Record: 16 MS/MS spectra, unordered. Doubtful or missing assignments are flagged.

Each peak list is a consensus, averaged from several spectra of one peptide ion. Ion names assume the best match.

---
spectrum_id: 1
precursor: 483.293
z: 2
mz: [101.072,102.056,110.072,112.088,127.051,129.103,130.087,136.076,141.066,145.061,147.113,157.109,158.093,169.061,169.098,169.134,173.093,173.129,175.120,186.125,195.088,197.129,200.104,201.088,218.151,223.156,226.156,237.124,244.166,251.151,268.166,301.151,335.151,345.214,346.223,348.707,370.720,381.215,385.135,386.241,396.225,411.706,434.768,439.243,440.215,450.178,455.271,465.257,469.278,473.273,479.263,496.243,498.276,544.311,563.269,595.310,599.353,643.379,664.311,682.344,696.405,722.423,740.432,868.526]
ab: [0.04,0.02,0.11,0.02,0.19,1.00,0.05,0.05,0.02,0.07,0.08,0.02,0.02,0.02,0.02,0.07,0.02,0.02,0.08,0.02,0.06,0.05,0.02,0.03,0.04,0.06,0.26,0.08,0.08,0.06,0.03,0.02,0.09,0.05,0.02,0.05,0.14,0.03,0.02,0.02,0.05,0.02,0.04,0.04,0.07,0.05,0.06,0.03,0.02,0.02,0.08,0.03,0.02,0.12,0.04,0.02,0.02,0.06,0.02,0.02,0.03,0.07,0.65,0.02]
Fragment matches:
101.072	immonium Q
129.103	y1-H2O
130.087	y1-NH3
147.113	y1
226.156	b2
244.166	y2
268.166	internal-PVA
301.151	internal-AQT
345.214	y3
346.223	y3 iso1
370.720	y7(2+)
396.225	internal-PVAQ
434.768	y8(2+)
473.273	y4
544.311	y5
643.379	y6
722.423	b7
740.432	y7
868.526	y8
Putative peptide: PKPVAQTPK
ID confidence: 99%

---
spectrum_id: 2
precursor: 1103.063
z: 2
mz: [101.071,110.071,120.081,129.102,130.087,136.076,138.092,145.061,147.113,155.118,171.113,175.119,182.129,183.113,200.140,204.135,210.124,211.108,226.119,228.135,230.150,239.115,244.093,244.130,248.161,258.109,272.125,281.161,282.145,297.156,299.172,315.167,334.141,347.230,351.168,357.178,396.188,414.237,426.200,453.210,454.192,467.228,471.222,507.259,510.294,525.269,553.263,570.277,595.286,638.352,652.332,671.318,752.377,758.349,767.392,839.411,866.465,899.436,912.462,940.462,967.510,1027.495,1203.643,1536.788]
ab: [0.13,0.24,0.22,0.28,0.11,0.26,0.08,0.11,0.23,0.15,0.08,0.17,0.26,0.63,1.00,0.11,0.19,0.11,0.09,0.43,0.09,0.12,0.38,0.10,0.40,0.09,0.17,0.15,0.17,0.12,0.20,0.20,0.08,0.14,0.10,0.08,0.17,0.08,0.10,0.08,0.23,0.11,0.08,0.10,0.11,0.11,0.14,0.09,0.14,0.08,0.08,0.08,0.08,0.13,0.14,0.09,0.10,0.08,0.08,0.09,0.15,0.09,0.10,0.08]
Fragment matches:
101.071	a1
110.071	immonium H
120.081	immonium F
129.102	y1-H2O
130.087	y1-NH3
136.076	immonium Y
147.113	y1
171.113	internal-VA
200.140	a2
210.124	b2-H2O
211.108	b2-NH3
228.135	b2
230.150	y2-H2O
239.115	internal-HT
244.093	internal-AN(deam)G
248.161	y2
258.109	internal-EQ
272.125	internal-N(deam)GV
281.161	b3-H2O
282.145	b3-NH3
299.172	b3
334.141	internal-DAF
347.230	y3
357.178	internal-VEQ
396.188	b4-H2O
453.210	b5-H2O
454.192	b5-NH3
467.228	internal-HTVE
471.222	b5
510.294	y4
553.263	b6-NH3
638.352	y5
652.332	b7-NH3
767.392	y6
839.411	b16-H2O(2+)
866.465	y7
967.510	y8
1203.643	y10
Putative peptide: QVAN(deam)GVVDAFVHTVEQYVTK
ID confidence: 99%

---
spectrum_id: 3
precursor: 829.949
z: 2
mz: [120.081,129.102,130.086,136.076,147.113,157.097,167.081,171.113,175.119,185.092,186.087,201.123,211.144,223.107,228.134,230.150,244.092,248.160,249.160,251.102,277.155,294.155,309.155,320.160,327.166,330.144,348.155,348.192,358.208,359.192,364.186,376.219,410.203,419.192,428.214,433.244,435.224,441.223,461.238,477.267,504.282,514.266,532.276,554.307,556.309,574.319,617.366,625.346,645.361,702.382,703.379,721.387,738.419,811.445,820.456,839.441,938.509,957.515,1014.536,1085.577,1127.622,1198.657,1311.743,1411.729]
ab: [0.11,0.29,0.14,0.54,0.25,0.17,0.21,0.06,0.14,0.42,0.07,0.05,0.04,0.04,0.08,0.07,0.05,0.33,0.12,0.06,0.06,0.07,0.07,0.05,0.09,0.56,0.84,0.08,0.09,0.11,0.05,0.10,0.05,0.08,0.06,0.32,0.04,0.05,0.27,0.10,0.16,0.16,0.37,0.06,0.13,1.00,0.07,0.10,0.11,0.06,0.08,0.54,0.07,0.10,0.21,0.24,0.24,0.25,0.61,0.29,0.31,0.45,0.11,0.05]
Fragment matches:
120.081	immonium F
129.102	y1-H2O
130.086	y1-NH3
136.076	immonium Y
147.113	y1
157.097	a2
167.081	b2-H2O
171.113	internal-LG
185.092	b2
223.107	internal-SY-CO
230.150	y2-H2O
248.160	y2
249.160	internal-YI-CO
251.102	internal-SY
277.155	internal-YI
294.155	internal-GHV
309.155	internal-PTQ-H2O
320.160	a3
327.166	internal-PTQ
330.144	b3-H2O
348.155	b3
348.192	internal-YIA
358.208	y3-H2O
359.192	y3-NH3
364.186	internal-SYI
376.219	y3
428.214	internal-PTQT
433.244	a4
435.224	internal-SYIA
441.223	internal-GHVF
461.238	b4
477.267	y4
504.282	a5
514.266	b5-H2O
532.276	b5
556.309	y5-H2O
574.319	y5
617.366	a6
645.361	b6
702.382	b7
703.379	y6-H2O
721.387	y6
811.445	a8
820.456	y7
839.441	b8
938.509	b9
957.515	y8
1014.536	y9
1085.577	b10
1127.622	y10
1198.657	y11
1311.743	y12
1411.729	b13
Putative peptide: PSYIALGHVFPTQTK
ID confidence: 99%

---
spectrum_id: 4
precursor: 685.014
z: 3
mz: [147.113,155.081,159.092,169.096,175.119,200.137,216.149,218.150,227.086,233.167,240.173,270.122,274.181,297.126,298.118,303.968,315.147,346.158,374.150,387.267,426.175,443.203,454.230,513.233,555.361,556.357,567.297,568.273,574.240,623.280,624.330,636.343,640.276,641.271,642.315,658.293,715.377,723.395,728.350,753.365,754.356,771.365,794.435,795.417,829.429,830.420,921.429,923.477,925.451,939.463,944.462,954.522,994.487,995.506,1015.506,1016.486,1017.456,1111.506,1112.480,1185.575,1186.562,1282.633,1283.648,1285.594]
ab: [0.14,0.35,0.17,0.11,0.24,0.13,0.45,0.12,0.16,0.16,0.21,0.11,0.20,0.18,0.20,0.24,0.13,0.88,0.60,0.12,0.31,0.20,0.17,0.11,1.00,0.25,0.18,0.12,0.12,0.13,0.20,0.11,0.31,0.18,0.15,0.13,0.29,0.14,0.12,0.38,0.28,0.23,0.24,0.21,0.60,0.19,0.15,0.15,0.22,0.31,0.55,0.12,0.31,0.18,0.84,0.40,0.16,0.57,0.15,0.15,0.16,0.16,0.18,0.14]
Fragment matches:
155.081	internal-PG
159.092	immonium W
169.096	internal-PA
175.119	y1
274.181	y2
297.126	b2-H2O
298.118	b2-NH3
315.147	b2
387.267	y3
426.175	b3-NH3
443.203	b3
454.230	internal-PGIAD
555.361	y5
556.357	y5 iso1
568.273	internal-PGIADN
640.276	b5-H2O
641.271	b5-NH3
658.293	b5
715.377	y6
753.365	b6-H2O
754.356	b6-NH3
771.365	b6
829.429	y7
830.420	y7 iso1
925.451	b8
944.462	y8
1015.506	y9
1185.575	y11
1186.562	y11 iso1
1282.633	y12
1283.648	y12 iso1
Putative peptide: QWQSQLPGIADNC(cam)PAIVR
ID confidence: 99%

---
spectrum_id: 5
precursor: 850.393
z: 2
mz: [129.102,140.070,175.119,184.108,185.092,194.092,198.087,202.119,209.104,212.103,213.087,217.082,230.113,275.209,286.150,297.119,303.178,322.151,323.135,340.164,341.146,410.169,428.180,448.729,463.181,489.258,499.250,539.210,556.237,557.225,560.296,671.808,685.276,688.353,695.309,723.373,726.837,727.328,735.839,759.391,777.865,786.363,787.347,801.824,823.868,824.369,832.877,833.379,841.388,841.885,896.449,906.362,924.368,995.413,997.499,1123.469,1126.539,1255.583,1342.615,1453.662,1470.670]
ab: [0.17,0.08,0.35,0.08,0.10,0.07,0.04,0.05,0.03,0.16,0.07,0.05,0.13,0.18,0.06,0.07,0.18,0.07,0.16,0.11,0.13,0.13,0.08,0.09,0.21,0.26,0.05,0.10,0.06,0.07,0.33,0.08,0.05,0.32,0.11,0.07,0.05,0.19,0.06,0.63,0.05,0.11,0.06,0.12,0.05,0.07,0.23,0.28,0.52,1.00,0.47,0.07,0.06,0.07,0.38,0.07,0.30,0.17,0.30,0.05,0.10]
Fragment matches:
175.119	y1
202.119	a2
209.104	internal-HA
212.103	b2-H2O
213.087	b2-NH3
217.082	internal-SE
230.113	b2
286.150	y2-NH3
303.178	y2
340.164	b3-H2O
341.146	b3-NH3
428.180	b4-NH3
448.729	y7(2+)
489.258	y3
499.250	y8(2+)
556.237	b5-H2O
557.225	b5-NH3
560.296	y4
671.808	y11(2+)
685.276	b6-H2O
688.353	y5
726.837	y12-H2O(2+)
727.328	y12-NH3(2+)
735.839	y12(2+)
759.391	y6
786.363	y13(2+)
841.388	p-H2O(2+)
841.885	p-NH3(2+)
896.449	y7
924.368	b8-NH3
995.413	b9-NH3
997.499	y8
1123.469	b10-NH3
1126.539	y9
1255.583	y10
1342.615	y11
1470.670	y12
Putative peptide: QTQSEETHAQAWQR
ID confidence: 99%

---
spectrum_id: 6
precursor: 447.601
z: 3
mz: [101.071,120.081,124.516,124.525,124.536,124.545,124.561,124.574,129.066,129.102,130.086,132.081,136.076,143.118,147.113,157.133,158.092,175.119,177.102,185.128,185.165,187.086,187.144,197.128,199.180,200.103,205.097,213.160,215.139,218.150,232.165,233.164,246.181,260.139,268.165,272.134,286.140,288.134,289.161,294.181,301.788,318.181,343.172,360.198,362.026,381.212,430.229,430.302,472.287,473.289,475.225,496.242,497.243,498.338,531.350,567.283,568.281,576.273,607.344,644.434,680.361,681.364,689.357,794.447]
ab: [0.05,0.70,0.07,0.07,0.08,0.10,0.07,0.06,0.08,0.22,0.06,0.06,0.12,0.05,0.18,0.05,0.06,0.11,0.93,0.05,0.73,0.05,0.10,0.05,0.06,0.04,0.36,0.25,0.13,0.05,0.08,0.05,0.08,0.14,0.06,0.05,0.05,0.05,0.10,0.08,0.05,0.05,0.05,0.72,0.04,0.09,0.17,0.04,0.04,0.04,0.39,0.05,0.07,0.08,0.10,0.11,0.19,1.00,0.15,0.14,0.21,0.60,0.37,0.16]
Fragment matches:
101.071	a1
129.102	y1-H2O
130.086	y1-NH3
147.113	y1
200.103	b2
246.181	y2
430.302	y4
531.350	y5
644.434	y6
Putative peptide: QAAQQGIITAIVK
ID confidence: 90%

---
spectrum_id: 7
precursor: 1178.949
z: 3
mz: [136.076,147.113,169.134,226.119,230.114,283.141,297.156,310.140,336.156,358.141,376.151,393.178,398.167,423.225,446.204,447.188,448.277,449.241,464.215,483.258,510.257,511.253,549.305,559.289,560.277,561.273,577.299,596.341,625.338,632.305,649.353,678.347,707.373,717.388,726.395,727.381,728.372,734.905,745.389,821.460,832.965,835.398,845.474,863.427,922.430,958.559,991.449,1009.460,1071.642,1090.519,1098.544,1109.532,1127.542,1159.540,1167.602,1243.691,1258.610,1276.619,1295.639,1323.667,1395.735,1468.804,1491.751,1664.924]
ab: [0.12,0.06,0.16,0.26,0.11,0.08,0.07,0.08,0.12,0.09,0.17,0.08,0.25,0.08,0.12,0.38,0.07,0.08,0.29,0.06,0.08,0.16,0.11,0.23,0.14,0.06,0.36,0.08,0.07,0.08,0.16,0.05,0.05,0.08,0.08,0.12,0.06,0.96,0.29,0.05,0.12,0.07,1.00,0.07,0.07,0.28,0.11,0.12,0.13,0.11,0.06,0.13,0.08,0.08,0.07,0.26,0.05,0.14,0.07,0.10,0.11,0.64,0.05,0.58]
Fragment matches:
136.076	immonium Y
147.113	y1
226.119	internal-PQ
230.114	b2
283.141	internal-PQG
310.140	internal-PPD
336.156	internal-TYA
376.151	b3-NH3
393.178	b3
398.167	internal-PQGD
423.225	internal-PPDL
446.204	b4-H2O
447.188	b4-NH3
448.277	y4
449.241	internal-TYAL
464.215	b4
510.257	internal-PPDLS
511.253	internal-PQGDI
549.305	a5
559.289	b5-H2O
560.277	b5-NH3
561.273	b5-NH3 iso1
577.299	b5
649.353	y6
717.388	a7
726.395	y14-NH3(2+)
727.381	b7-H2O
728.372	b7-H2O iso1
734.905	y14(2+)
745.389	b7
832.965	y16(2+)
845.474	y8
958.559	y9
1071.642	y10
1167.602	b11
1243.691	y12
1395.735	y29(2+)
1468.804	y14
1664.924	y16
Putative peptide: QTYALPAPPDLSGGAGTSSVPVPQGDILPVSNSTLK
ID confidence: 90%

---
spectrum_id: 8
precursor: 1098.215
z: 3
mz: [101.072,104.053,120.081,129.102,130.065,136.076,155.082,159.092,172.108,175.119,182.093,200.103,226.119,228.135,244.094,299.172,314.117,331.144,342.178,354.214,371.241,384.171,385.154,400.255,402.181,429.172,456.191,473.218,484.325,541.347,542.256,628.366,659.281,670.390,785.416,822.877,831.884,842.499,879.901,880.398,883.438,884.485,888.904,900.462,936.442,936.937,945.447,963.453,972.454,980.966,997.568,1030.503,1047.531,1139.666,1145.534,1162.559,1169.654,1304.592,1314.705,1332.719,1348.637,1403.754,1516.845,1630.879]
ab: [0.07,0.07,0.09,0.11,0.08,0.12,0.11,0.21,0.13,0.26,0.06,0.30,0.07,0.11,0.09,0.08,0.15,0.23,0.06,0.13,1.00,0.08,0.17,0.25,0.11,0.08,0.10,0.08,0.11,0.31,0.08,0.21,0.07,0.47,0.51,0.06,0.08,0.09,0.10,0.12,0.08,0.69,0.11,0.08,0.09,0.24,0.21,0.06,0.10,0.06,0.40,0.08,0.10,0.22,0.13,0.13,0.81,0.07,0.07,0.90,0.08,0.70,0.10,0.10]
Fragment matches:
101.072	a1
104.053	immonium M
120.081	immonium F
136.076	immonium Y
159.092	immonium W
172.108	a2
175.119	y1
182.093	b2-H2O
200.103	b2
228.135	internal-NL
244.094	internal-EN
299.172	internal-NLA
314.117	b3-NH3
331.144	b3
354.214	y3-NH3
371.241	y3
384.171	b4-H2O
385.154	b4-NH3
402.181	b4
456.191	b5-NH3
473.218	b5
484.325	y4
541.347	y5
659.281	b7
670.390	y6
785.416	y7
822.877	b16-H2O(2+)
831.884	b16(2+)
879.901	b17-H2O(2+)
880.398	b17-NH3(2+)
883.438	b9-NH3
884.485	y8
888.904	b17(2+)
900.462	b9
936.442	b18-H2O(2+)
936.937	b18-NH3(2+)
945.447	b18(2+)
972.454	b19-NH3(2+)
980.966	b19(2+)
997.568	y9
1030.503	b10-NH3
1047.531	b10
1145.534	b11-NH3
1162.559	b11
1169.654	y11
1314.705	y12-H2O
1332.719	y12
1348.637	b12
1403.754	y13
1516.845	y14
1630.879	y15
Putative peptide: QAMAAGEKLFDWGGAENLAYATLVDEGIPVR
ID confidence: 99%

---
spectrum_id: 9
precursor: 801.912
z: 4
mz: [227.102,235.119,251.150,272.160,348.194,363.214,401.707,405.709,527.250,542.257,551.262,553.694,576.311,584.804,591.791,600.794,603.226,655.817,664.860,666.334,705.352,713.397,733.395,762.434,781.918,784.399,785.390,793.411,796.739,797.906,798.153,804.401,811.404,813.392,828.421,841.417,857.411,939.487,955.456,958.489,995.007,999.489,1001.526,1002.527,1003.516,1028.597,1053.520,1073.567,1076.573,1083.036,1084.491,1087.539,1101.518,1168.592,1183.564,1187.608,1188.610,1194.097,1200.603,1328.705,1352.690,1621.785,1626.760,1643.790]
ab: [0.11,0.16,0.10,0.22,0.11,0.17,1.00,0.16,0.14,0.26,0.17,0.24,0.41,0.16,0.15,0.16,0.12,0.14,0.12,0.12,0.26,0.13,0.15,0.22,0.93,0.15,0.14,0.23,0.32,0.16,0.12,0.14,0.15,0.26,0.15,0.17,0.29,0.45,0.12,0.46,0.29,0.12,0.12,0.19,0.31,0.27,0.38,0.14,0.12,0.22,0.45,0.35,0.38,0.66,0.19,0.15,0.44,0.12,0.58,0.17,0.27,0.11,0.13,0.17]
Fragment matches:
227.102	internal-PE
235.119	internal-PH
348.194	b6-NH3(2+)
363.214	internal-PHK
401.707	y7(2+)
405.709	b7-NH3(2+)
542.257	b10-NH3(2+)
576.311	y5
591.791	b11-NH3(2+)
655.817	b12-NH3(2+)
664.860	y12(2+)
705.352	y6
733.395	y13(2+)
781.918	y14(2+)
784.399	y7-H2O
785.390	y7-NH3
793.411	y22(3+)
813.392	b15-NH3(2+)
939.487	y17(2+)
958.489	y9
995.007	y18-NH3(2+)
1003.516	y18(2+)
1087.539	y10
1200.603	y11
1328.705	y12
Putative peptide: QTLVRNN(deam)GSEVQSLDPHKIEGVPESNISR
ID confidence: 60%
Next best: QTLVRN(deam)NGSEVQSLDPHKIEGVPESNISR - 25%

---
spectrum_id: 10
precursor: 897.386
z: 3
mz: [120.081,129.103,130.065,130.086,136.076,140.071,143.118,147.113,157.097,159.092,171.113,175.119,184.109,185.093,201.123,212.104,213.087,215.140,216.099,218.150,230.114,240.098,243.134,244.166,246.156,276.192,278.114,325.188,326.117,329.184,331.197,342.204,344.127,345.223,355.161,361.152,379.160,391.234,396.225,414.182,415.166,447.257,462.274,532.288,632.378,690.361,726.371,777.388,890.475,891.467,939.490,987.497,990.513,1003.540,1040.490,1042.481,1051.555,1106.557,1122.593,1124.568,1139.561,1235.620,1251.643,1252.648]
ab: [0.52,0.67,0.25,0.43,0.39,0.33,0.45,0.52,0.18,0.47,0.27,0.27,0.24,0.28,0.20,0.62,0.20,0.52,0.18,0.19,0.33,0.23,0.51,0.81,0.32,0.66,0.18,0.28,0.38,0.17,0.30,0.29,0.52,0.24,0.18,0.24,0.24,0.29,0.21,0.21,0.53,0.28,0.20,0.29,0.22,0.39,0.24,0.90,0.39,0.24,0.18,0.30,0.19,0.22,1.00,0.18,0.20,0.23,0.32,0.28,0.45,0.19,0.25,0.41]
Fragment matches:
129.103	y1-H2O
130.086	y1-NH3
147.113	y1
159.092	immonium W
185.093	a2
201.123	y2-NH3
213.087	b2
218.150	y2
326.117	b3-H2O
329.184	y3-NH3
342.204	internal-ELV
344.127	b3
415.166	b4
532.288	y4
726.371	y6
1040.490	y9
1139.561	y10
1235.620	y11-NH3
1252.648	y11
Putative peptide: Q(pyro)TMAM(ox)GC(cam)WSEQELVGEQGHWQAK
ID confidence: 85%
Next best: something else - 15%

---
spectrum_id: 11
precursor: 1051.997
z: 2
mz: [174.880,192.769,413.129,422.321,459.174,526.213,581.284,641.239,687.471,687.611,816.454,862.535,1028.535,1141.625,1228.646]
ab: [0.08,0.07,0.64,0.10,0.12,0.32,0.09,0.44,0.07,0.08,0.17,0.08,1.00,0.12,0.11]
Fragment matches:
413.129	b4
459.174	internal-N(deam)DLD
526.213	b5
641.239	b6
816.454	y7
1028.535	y9
1141.625	y10
1228.646	y11
Putative peptide: Q(pyro)AN(deam)DLDYASLPDSVVEQVR
ID confidence: 90%

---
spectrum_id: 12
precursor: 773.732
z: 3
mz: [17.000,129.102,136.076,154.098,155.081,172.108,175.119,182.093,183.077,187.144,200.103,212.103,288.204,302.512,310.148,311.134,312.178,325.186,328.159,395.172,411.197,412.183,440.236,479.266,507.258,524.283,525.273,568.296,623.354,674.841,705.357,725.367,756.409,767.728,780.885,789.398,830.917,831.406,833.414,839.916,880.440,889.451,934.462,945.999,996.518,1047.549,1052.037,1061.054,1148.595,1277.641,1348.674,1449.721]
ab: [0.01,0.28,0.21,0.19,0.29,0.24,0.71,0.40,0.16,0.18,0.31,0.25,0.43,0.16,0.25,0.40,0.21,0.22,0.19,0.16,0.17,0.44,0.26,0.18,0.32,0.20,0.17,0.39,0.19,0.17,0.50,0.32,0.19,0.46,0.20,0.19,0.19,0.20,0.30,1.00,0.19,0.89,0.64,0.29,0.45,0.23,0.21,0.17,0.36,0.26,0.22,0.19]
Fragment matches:
172.108	a2
175.119	y1
182.093	b2-H2O
183.077	b2-NH3
200.103	b2
310.148	b3-H2O
311.134	b3-NH3
312.178	y2
328.159	b3
411.197	b4-H2O
412.183	b4-NH3
440.236	y3
525.273	b5-NH3
568.296	y4
623.354	b6-H2O
674.841	y11(2+)
705.357	y5
725.367	y12(2+)
767.728	p-H2O(3+)
780.885	y13-NH3(2+)
789.398	y13(2+)
830.917	y14-H2O(2+)
831.406	y14-NH3(2+)
833.414	y6
839.916	y14(2+)
880.440	y15-H2O(2+)
889.451	y15(2+)
934.462	y7
945.999	y16(2+)
996.518	y17(2+)
1047.549	y8
1052.037	y18-NH3(2+)
1148.595	y9
1277.641	y10
1348.674	y11
1449.721	y12
Putative peptide: QAQTLVTQTAETLTQHQQHR
ID confidence: 99%

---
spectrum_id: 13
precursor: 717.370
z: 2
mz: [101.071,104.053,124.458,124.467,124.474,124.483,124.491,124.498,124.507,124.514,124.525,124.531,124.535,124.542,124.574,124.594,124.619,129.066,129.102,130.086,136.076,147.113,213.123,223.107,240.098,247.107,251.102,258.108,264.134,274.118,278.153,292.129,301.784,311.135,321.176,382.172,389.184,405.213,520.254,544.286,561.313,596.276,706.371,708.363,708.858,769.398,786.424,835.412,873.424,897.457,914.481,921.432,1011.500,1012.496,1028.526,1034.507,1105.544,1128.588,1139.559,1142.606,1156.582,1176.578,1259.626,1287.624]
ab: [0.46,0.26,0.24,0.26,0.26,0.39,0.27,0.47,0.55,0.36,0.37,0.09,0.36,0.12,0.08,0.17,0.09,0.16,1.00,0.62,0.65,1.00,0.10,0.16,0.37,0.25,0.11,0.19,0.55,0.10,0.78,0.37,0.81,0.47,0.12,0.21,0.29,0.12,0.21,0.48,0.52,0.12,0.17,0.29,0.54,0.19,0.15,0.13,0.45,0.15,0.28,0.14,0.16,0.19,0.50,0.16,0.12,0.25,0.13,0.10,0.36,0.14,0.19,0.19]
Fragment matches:
101.071	a1
104.053	immonium M
129.066	internal-GA
129.102	y1-H2O
130.086	y1-NH3
136.076	immonium Y
147.113	y1
264.134	a2
274.118	b2-H2O
278.153	y2
292.129	b2
389.184	y3-NH3
405.213	b3
520.254	y4
544.286	b4-NH3
561.313	b4
596.276	internal-PGAQNQ
708.363	p-H2O(2+)
708.858	p-NH3(2+)
769.398	b7-NH3
786.424	b7
873.424	y8
897.457	b8-NH3
914.481	b8
1011.500	b9-NH3
1012.496	y9-NH3
1028.526	b9
1128.588	a10
1139.559	b10-NH3
1142.606	y10
1156.582	b10
1259.626	a11
1287.624	b11
Putative peptide: QYIRPGAQNQMK
ID confidence: 99%

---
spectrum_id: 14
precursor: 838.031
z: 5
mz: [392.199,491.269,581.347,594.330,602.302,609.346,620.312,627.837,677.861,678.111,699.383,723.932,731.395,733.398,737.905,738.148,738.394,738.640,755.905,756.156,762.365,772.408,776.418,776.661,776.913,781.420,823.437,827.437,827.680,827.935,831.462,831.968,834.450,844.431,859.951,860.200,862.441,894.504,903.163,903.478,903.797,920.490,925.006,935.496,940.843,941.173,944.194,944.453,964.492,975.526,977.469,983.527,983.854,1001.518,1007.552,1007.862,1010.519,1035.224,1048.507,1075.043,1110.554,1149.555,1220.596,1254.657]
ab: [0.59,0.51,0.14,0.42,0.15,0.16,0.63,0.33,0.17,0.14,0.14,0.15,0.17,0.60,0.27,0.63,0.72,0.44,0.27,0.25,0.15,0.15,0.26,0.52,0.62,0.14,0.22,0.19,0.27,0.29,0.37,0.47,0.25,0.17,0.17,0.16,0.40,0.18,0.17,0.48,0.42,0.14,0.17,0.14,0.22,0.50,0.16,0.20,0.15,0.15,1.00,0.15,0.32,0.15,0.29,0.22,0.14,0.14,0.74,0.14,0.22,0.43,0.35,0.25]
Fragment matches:
392.199	y4
491.269	y5
602.302	y6-H2O
620.312	y6
723.932	b13-NH3(2+)
733.398	y7
831.968	b15-NH3(2+)
844.431	y8-H2O
862.441	y8
920.490	b8-NH3
925.006	b16-NH3(2+)
975.526	b17-NH3(2+)
977.469	y9
1048.507	y10
1110.554	y21(2+)
1149.555	y11
1220.596	y12
Putative peptide: QPLEVVRDKLTAITDWTAENVHHAIQATADELEVGMGK
ID confidence: 90%

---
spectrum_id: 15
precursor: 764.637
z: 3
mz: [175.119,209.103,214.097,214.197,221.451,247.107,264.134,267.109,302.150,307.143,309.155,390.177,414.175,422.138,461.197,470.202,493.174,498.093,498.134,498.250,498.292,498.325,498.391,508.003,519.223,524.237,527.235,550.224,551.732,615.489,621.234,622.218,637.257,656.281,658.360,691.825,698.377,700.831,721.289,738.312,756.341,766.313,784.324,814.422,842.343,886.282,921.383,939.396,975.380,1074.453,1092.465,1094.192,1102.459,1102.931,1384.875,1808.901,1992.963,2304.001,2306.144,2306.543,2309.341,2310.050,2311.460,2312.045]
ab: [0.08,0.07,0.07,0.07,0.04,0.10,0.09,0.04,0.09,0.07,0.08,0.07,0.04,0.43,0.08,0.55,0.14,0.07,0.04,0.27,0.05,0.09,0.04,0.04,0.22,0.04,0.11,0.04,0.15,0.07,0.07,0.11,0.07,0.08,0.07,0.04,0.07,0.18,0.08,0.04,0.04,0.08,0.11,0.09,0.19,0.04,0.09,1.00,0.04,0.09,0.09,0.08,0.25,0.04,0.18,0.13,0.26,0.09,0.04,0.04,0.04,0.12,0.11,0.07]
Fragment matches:
264.134	a2
267.109	internal-EH
390.177	y3
422.138	b3-NH3
461.197	y8-H2O(2+)
470.202	y8(2+)
493.174	b4-NH3
527.235	y4
550.224	internal-PGEEH
551.732	y9(2+)
621.234	b5-H2O
622.218	b5-NH3
637.257	internal-PGEEHS
656.281	y5
721.289	b6-NH3
738.312	b6
842.343	y7
921.383	y8-H2O
939.396	y8
1092.465	b10-H3PO4
1102.459	y9
Putative peptide: QYM(ox)AEVES(ph)GVYPGEEHSFH
ID confidence: 90%

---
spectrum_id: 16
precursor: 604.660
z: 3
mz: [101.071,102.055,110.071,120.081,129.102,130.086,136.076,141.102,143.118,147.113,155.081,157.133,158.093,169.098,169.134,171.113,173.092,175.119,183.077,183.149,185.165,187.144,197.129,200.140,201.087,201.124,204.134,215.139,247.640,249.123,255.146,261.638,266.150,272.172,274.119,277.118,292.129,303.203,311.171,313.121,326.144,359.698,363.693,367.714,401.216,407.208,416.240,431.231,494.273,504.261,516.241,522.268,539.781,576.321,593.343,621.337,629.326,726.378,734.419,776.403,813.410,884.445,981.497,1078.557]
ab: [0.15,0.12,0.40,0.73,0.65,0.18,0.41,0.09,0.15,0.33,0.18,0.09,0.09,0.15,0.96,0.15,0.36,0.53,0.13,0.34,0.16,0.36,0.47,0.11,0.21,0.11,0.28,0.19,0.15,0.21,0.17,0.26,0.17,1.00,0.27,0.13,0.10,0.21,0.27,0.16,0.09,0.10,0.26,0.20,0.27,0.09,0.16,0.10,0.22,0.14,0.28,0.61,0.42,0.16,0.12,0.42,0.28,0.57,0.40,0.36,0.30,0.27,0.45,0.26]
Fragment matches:
102.055	immonium E
110.071	immonium H
141.102	internal-PA-CO
158.093	y1-NH3
169.098	internal-PA
169.134	a2
175.119	y1
197.129	b2
255.146	y2-NH3
261.638	b5(2+)
266.150	b3-H2O
272.172	y2
311.171	b6(2+)
326.144	internal-STH
363.693	y6(2+)
367.714	b7(2+)
401.216	y3
407.208	y7(2+)
416.240	b8(2+)
494.273	a5
504.261	b5-H2O
516.241	y4
522.268	b5
539.781	y10(2+)
593.343	a6
621.337	b6
629.326	y5
726.378	y6
734.419	b7
813.410	y7
884.445	y8
981.497	y9
1078.557	y10
Putative peptide: PVSTHVLPPASPLDEPR
ID confidence: 99%

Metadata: Organism(s): Escherichia coli. Peptide fragmentation: HCD.